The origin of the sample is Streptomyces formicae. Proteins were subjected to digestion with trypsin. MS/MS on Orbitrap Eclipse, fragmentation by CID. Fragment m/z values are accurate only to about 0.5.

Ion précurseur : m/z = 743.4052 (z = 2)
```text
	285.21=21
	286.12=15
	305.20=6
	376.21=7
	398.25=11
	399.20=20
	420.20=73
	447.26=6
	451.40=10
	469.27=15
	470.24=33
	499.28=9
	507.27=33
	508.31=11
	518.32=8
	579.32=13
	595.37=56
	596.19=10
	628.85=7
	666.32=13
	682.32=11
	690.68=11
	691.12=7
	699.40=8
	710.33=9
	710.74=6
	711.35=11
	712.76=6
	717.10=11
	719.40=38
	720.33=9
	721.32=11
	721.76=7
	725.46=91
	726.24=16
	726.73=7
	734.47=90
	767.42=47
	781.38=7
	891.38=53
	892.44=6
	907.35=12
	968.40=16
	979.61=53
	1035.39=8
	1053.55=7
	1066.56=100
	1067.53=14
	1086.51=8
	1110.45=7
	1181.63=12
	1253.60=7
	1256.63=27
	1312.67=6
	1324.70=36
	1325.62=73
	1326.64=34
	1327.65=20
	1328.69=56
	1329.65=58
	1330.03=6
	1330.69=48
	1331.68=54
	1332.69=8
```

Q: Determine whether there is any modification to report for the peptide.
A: Yes, the peptide carries a TMTpro tag on the N-terminus and a TMTpro tag on K9.

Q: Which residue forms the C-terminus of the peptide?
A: That is lysine (K).

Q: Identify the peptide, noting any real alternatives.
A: [TMTpro]-DSPDTSAGK[TMTpro] (prob. 0.99)

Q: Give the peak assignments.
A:
y1	451.40
y2	508.31
y3	579.32
y4	666.32
y5	767.42
y7	979.61
y8	1066.56
b1	420.20
b2	507.27
b4	719.40
b6	907.35
b8	1035.39
precursor-H2O^2+	734.47
b4 isotope	720.33
y8 isotope	1067.53

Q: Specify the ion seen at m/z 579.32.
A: The peak at m/z 579.32 comes from y3, that is, the last 3 residues (AGK), charge 1+.